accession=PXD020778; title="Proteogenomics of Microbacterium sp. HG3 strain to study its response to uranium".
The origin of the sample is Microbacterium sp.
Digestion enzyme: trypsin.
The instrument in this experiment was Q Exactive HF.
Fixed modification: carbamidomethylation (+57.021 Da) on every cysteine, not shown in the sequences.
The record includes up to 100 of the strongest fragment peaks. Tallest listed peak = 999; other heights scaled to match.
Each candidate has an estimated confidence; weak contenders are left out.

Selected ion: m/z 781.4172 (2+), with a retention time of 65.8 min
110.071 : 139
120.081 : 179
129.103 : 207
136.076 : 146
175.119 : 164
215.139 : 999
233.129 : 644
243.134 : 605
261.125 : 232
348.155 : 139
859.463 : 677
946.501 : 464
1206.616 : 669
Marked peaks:
ion	m/z
y8	859.463
y9 +S	946.501
y11 +PY	1206.616
b2 +EI	243.134
y1-H2O	129.103
a2	215.139
int. PY-CO	233.129
int. PY	261.125
int. PYS	348.155
immonium Y	136.076
Candidate: EILPYSPNGPLYAK
How sure: 0.90
Other possibilities: none in contention
Formula: C74H112N16O21
Calculated monoisotopic mass: 1560.8188 Da
Precursor mass error: +0.7 ppm